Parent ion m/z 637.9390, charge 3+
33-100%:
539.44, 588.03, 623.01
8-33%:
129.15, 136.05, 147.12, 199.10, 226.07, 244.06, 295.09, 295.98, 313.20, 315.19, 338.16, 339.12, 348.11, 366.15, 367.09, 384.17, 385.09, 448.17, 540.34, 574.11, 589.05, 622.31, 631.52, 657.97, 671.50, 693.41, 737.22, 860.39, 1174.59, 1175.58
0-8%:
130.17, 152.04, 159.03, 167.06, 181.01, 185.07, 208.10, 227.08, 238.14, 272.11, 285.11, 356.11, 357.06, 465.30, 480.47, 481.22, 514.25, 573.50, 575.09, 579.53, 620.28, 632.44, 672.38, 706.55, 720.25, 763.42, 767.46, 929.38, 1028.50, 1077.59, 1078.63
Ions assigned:
- 147.12: y1+
- 315.19: y3+
- 244.06: b2+
- 737.22: b7+
- 129.15: y1-H2O+
- 622.31: y6-H2O+
- 767.46: y8-H3PO4+
- 1077.59: y11-H3PO4+
- 623.01: y12-H3PO4++
- 226.07: b2-H2O+
- 313.20: b3-H2O+
- 1174.59: b12-H3PO4+
- 631.52: b13-H3PO4++
- 539.44: y11-H3PO4++ or y10++
- 588.03: b12-H3PO4++ or y11++
Matches:
* ENSAAPS(+79.97)PGRPQSAS(+79.97)PAK [very likely, 95%]
PTMs: phosphorylation on S7 and phosphorylation on S15
Theoretical neutral mass: 1910.7925 Da
Backbone bonds with an ion: 4 of 17

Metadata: The sample analysed here came from Mus musculus. Run on Orbitrap Fusion Lumos. Fragments were measured at unit resolution, so match them within 0.5 m/z.